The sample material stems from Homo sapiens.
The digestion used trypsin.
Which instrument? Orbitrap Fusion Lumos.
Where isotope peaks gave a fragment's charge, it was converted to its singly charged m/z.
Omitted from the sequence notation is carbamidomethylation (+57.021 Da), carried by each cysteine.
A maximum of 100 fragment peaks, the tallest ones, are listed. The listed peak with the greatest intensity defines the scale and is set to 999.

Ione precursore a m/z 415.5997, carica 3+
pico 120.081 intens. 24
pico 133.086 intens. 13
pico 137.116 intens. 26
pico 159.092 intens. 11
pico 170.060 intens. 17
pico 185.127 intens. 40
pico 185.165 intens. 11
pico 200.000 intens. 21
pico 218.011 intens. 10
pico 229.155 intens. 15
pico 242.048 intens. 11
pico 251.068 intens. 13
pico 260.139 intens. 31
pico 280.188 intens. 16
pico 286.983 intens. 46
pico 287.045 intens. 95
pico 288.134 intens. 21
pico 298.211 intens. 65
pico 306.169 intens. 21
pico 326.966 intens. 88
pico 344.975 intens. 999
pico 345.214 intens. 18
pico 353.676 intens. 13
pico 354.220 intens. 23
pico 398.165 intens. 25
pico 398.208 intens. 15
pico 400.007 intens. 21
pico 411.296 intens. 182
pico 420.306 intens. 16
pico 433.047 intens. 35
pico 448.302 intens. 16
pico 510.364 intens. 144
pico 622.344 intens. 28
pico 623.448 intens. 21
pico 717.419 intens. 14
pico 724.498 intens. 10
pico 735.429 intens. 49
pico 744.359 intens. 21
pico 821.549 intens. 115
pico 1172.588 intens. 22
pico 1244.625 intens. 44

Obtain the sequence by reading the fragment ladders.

Precursor m/z 415.5997, charge 3+, neutral mass 1243.777 Da.

y fragments, read from the C-terminus, starting with one water and one proton (19.018):
y1 185.127: +166.109 = R(+10.01)
y2 298.211: +113.084 = L/I
y3 411.296: +113.085 = L/I
y4 510.364: +99.068 = V
y5 623.448: +113.084 = L/I
y6 724.498: +101.050 = T
y7 821.549: +97.051 = P
Last y ion to whole peptide (MH+): 423.24 = residues left unassigned

b ions read from the N-terminal end; the starting point is a proton (1.007):
b2 288.134: +287.127 = a gap consistent with M + R, or T + W
b? 622.344: +334.210 = residues left unassigned
b? 735.429: +113.085 = L/I

From b 288.134, y 821.549 and the neutral mass: 136.11 = K(+8.01)

Reading, N- to C-terminus: <gap 287.127>K[+8.0142]PTLVLLR[+10.0083] (unresolved stretches are given as masses). Any L could be I.

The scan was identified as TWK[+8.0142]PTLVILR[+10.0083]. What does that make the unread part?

287.127: TW, 287.127 by calculation
Peptide mass: 1243.777 Da (calculated).

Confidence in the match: 99%
Annotated peaks:
* 159.09 = imm(W)
* 185.13 = y1
* 260.14 = a2
* 288.13 = b2
* 298.21 = y2
* 411.30 = y3
* 448.30 = K[+8.0142]PTL internal
* 510.36 = y4
* 622.34 = b5
* 623.45 = y5
* 717.42 = b6-H2O
* 724.50 = y6
* 735.43 = b6
* 821.55 = y7